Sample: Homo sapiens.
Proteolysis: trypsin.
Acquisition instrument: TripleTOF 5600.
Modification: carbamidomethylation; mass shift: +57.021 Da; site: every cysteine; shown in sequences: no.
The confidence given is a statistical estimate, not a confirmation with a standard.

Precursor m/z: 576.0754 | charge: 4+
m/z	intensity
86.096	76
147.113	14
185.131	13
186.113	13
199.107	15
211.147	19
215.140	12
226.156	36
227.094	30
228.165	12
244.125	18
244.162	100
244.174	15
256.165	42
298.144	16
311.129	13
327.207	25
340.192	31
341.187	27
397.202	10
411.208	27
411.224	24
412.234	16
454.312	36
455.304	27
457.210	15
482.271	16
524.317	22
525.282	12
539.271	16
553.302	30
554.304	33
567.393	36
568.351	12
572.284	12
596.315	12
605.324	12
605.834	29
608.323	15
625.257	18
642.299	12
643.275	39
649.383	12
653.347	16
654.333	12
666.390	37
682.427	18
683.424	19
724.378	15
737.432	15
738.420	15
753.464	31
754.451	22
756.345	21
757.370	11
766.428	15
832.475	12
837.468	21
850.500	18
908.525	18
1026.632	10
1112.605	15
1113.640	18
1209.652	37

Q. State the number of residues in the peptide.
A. Length: 23 residues.

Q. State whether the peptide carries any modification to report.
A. The answer is no.

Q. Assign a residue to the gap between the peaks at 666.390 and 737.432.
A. The residue mass of alanine (A) is 71.037, which matches the gap of 71.042.

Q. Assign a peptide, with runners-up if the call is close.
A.
#1 AALAPELALEIPSGSQADIPLPK (99%)

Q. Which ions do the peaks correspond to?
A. y1+ = 147.113 | y2+ = 244.162 | y4+ = 454.312 | y5+ = 567.393 | y6+ = 682.427 | y7+ = 753.464 | y11+ = 1112.605 | y12+ = 1209.652 | y12++ = 605.324 | b3+ = 256.165 | b4+ = 327.207 | b6+ = 553.302 | b7+ = 666.390 | b8+ = 737.432 | b9+ = 850.500 | y2-H2O+ = 226.156 | y12-H2O++ = 596.315 | y13-NH3++ = 653.347 | int. APE = 298.144 | int. PEL = 340.192 | int. PSGSQ = 457.210 | imm. L/I = 86.096

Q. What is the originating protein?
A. Protein AHNAK2 (AHNAK2, Q8IVF2), residues 4802 to 4824.

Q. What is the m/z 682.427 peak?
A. The ion y6+ accounts for m/z 682.427: the last 6 residues (DIPLPK), charge 1+.

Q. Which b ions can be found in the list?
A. b3, b4, b6, b7, b8 and b9.

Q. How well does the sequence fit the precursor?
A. From the calculated m/z, 576.0730, an error of +4.2 ppm follows.